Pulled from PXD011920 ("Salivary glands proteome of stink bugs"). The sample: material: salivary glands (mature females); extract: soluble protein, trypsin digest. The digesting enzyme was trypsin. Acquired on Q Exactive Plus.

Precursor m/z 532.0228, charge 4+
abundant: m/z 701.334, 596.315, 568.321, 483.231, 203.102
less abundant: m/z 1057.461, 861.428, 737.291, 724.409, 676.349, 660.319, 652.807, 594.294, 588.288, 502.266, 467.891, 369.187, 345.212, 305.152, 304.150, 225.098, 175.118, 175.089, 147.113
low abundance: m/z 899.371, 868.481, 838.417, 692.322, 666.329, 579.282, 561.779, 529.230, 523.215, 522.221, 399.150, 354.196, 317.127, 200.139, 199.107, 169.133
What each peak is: {"701.334": "y12 2+", "596.315": "b5", "483.231": "b4", "568.321": "a5", "147.113": "y1", "467.891": "y12 3+", "724.409": "b6", "660.319": "b17 3+", "594.294": "b15 3+", "588.288": "y10 2+", "369.187": "b3", "345.212": "y3", "502.266": "y8 2+", "652.807": "y11 2+", "199.107": "internal PT", "692.322": "y12-H2O 2+", "579.282": "b5-NH3", "399.150": "internal PEGD", "354.196": "b6-NH3 2+", "561.779": "b10 2+"}
Hits:
* RPDNLKPEGDFERPEPTK (prob. 99%)
Molecular formula: C92H145N27O31
Precursor error: +1.0 ppm
Explained intensity: 67%
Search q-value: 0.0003
Neutral mass: 2124.062 Da